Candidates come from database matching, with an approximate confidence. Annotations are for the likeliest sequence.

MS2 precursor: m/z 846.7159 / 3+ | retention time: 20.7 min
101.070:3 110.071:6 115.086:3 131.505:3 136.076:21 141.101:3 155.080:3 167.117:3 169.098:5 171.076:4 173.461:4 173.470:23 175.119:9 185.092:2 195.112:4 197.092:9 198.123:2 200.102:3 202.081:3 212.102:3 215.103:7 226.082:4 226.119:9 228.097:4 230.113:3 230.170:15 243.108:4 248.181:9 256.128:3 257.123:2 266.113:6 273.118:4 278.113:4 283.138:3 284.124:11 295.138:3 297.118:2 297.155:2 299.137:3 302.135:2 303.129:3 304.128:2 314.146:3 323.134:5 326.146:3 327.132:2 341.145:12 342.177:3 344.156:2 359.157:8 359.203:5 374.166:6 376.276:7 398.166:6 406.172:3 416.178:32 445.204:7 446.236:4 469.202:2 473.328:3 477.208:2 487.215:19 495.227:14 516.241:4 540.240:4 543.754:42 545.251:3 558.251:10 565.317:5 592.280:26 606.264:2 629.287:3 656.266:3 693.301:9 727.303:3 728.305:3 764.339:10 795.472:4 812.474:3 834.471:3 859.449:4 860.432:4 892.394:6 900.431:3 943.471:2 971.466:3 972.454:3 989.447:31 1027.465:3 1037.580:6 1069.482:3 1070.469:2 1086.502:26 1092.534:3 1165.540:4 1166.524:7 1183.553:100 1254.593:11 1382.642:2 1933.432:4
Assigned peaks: 175.12 (y1); 359.20 (y3); 446.24 (y4); 606.26 (y5); 693.30 (y6); 764.34 (y7); 892.39 (y8); 989.45 (y9); 495.23 (y9(2+)); 1086.50 (y10); 543.75 (y10(2+)); 1183.55 (y11); 592.28 (y11(2+)); 1254.59 (y12); 1382.64 (y13); 215.10 (b2); 302.14 (b3); 359.16 (b4); 416.18 (b5); 487.22 (b6); 558.25 (b7); 629.29 (b8); 342.18 (y3-17); 1069.48 (y10-17); 1165.54 (y11-18); 1166.52 (y11-17); 197.09 (b2-18); 284.12 (b3-18); 341.15 (b4-18); 398.17 (b5-18); 469.20 (b6-18); 540.24 (b7-18); 141.10 (int AP-28); 167.12 (int PP-28); 169.10 (int AP); 185.09 (int SP); 195.11 (int PP); 198.12 (int PQ-28); 200.10 (int QA); 202.08 (int SGG); 212.10 (int AAS-18); 226.12 (int PQ); 230.11 (int AAS); 243.11 (int NQ); 257.12 (int GGAA); 273.12 (int SGGA); 278.11 (int YN); 297.16 (int QAP); 299.14 (int YY-28); 303.13 (int TSGG); 314.15 (int NQA); 327.13 (int YY); 406.17 (int YNQ); 477.21 (int YNQA); 101.07 (Imm-Q); 136.08 (Imm-Y)
First choice: (ac)-ATSGGAAASYYNQAPPPQASC(cam)SPSR (99%)
Modified residues: acetylation on the N-terminus and carbamidomethylation on C21
Formula: C106H160N32O39S
Theoretical neutral mass: 2537.1241 Da
Precursor error: +0.7 ppm
Bond coverage: 19 of 24
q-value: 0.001
Taxon: Chaetomium thermophilum
Order not shown by the fragments: A1-T2, S9-N12, P23-S24

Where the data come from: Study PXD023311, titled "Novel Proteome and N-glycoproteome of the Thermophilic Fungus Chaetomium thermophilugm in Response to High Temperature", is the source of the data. In terms of species, the sample is from Thermochaetoides thermophila. Experimental condition: strain: CGMCC 3.17990; material: mycelium; medium: CCM medium; time: 3 days growth; temperature: 30, 50 and 55 °C mixed in one TMT set; fraction: 4. Peptides were generated by digestion with trypsin. Spectra were acquired by HCD fragmentation; the instrument was Q Exactive Plus.